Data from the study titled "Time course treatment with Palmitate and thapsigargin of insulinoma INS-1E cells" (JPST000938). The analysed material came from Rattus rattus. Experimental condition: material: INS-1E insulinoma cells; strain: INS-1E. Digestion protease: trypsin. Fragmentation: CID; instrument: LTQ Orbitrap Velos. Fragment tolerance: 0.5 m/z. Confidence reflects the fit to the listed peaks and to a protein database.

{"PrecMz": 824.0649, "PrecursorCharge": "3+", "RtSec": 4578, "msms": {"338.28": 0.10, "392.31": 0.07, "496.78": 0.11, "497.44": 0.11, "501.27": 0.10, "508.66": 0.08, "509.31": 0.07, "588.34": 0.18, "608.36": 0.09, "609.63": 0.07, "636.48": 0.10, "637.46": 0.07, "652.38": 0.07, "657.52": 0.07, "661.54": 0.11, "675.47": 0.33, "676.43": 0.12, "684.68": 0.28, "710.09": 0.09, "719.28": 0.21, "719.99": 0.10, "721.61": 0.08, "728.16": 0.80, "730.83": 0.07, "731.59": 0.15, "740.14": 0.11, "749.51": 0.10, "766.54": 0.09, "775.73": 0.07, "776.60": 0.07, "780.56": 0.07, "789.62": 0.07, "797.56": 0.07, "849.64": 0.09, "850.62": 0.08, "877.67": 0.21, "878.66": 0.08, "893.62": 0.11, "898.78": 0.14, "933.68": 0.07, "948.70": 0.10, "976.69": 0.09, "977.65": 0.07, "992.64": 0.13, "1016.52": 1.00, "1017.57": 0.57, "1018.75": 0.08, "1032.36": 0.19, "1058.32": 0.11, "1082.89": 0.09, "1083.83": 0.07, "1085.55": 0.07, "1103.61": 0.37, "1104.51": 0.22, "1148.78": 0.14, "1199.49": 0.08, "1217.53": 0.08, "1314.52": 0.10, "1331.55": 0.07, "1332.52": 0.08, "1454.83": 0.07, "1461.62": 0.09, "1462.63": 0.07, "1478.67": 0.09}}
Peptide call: [iTRAQ8plex]-SP[Oxidation]FLQVFNNSPDESSYYR
Confidence: 55%
Also possible: something else (45%)
Observed mass: 2469.173 Da
Marked peaks:
  338.28 y2
  501.27 y3
  588.34 y4
  675.47 y5
  1016.52 y8
  1103.61 y9
  1217.53 y10
  609.63 y10 2+
  1331.55 y11
  1478.67 y12
  740.14 y12 2+
  789.62 y13 2+
  392.31 b1
  652.38 b3
  893.62 b5
  992.64 b6
  684.68 b9 2+
  1454.83 b10
  728.16 b10 2+
  898.78 b13 2+
  1148.78 b17 2+
  1085.55 y9-H2O
  1199.49 y10-H2O
  780.56 y13-H2O 2+
  976.69 b15-H2O 2+
  1058.32 b16-H2O 2+
  676.43 y5 isotope
  1017.57 y8 isotope
  1104.51 y9 isotope